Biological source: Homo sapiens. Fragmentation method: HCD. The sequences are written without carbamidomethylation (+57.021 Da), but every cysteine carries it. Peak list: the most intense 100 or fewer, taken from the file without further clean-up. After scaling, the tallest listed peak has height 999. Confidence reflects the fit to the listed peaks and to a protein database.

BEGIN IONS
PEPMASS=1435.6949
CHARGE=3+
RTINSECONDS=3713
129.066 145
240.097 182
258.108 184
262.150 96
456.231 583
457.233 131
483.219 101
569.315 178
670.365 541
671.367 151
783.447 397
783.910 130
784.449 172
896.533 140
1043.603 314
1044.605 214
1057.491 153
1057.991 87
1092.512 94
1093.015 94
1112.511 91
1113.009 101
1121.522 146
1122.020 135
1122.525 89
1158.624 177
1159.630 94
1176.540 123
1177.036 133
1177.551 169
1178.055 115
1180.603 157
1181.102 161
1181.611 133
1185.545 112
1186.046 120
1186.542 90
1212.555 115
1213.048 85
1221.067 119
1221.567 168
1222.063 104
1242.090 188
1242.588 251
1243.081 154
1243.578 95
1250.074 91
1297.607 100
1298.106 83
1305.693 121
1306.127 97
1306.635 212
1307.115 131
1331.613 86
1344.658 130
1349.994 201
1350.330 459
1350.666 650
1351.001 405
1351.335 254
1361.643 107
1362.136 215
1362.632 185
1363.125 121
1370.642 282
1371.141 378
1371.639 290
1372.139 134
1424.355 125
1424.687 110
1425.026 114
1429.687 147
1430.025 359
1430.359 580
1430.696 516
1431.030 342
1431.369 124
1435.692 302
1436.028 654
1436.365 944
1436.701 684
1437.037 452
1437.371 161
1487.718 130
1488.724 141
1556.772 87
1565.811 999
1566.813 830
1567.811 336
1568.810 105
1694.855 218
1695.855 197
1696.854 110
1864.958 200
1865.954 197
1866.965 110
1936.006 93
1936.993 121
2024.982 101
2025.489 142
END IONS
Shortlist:
#1 EQPAGGAEGFHLHGVQENSPAQQAGLEPYFDFIITIGHSR [99%]
Calculated monoisotopic mass: 4304.0675 Da
Error: -1.1 ppm
Share of listed intensity explained: 84%
Backbone bonds with an ion: 20 of 39
Species: Homo sapiens
Measured neutral mass: 4304.063 Da
What each peak is: 1565.81 [y13] | 1436.37 [prec+++ iso2] | 1566.81 [y13 iso1] | 1436.70 [prec+++ iso3] | 1436.03 [prec+++ iso1] | 1350.67 [y38+++ iso2] | 456.23 [y4] | 1430.36 [prec-H2O+++ iso2] | 670.37 [y6] | 1430.70 [prec-H2O+++ iso3] | 1350.33 [y38+++ iso1] | 1351.00 [y38+++ iso3] | 783.45 [y7] | 1371.14 [b27++ iso1] | 1430.03 [prec-H2O+++ iso1] | 1567.81 [y13 iso2] | 1043.60 [y9] | 1435.69 [prec+++] | 1371.64 [b27++ iso2] | 1370.64 [b27++] | 1694.86 [y14] | 1362.14 [b27-NH3++] | 1044.61 [y9 iso1] | 1306.64 [b26++ iso1] | 1349.99 [y38+++] | 1864.96 [y16] | 1695.86 [y14 iso1] | 1865.95 [y16 iso1] | 1362.63 [b27-NH3++ iso1] | 258.11 [b2] | 240.10 [b2-H2O] | 569.32 [y5] | 1158.62 [y10] | 784.45 [y7 iso1] | 1177.55 [b12-H2O iso1] | 1221.57 [b24++ iso1] | 1181.10 [y21++ iso1] | 1180.60 [y21++] | 1057.49 [b21++] | 671.37 [y6 iso1] | 1429.69 [prec-H2O+++] | 1121.52 [b22++] | 129.07 [int(AG)] | 1488.72 [b15 iso1] | 896.53 [y8] | 1122.02 [b22++ iso1] | 1372.14 [b27++ iso3] | 1181.61 [y21++ iso2] | 457.23 [y4 iso1] | 1487.72 [b15] | 1176.54 [b12-H2O] | 1936.99 [y17 iso1] | 1363.13 [b27-NH3++ iso2] | 1305.69 [y11] | 1186.05 [b23++ iso1] | 1221.07 [b24++] | 1212.56 [b24-NH3++] | 1185.55 [b23++] | 1866.97 [y16 iso2] | 1696.85 [y14 iso2] | 1361.64 [b27-H2O++] | 1568.81 [y13 iso3] | 1222.06 [b24++ iso2] | 483.22 [b5] | 1113.01 [b22-H2O++ iso1] | 1297.61 [b26-NH3++] | 1306.13 [b26++] | 262.15 [y2] | 1159.63 [y10 iso1] | 1936.01 [y17] | 1112.51 [b22-H2O++] | 1186.54 [b23++ iso2] | 1122.53 [b22++ iso2] | 1057.99 [b21++ iso1] | 1331.61 [b13] | 1213.05 [b24-NH3++ iso1] | 1298.11 [b26-NH3++ iso1]